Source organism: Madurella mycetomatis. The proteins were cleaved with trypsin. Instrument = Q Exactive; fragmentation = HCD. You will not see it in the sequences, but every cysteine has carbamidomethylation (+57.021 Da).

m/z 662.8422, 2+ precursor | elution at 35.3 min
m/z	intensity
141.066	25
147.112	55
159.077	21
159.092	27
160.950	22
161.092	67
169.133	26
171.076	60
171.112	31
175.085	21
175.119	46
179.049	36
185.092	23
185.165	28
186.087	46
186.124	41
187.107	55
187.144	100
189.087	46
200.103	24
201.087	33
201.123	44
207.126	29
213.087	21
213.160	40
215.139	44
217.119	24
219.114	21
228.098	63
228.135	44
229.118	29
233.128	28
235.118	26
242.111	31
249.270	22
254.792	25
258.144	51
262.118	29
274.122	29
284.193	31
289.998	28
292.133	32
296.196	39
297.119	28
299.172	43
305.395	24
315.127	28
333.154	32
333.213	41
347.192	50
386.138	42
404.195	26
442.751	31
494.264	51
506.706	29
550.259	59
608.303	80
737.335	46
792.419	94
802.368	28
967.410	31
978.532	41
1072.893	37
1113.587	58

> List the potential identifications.
1. TSGTSVAINFAEK	very strong

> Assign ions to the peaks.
{"y1": 147.112, "y3": 347.192, "y4": 494.264, "y5": 608.303, "y7": 792.419, "y9": 978.532, "b2": 189.087, "y2-H2O": 258.144, "b2-H2O": 171.076, "b3-H2O": 228.098, "a2": 161.092, "int AIN": 299.172, "int NFA": 333.154}

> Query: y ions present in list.
y1, y3, y4, y5, y7 and y9.

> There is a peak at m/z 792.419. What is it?
The identity of the m/z 792.419 peak is y7: the last 7 residues (AINFAEK), charge 1+.

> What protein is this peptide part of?
Phosphoenolpyruvate carboxykinase (ATP) (MMYC01_209539, A0A175VS81), residues 251 to 263.

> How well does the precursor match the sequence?
The computed m/z is 662.8408; the error is therefore +2.1 ppm.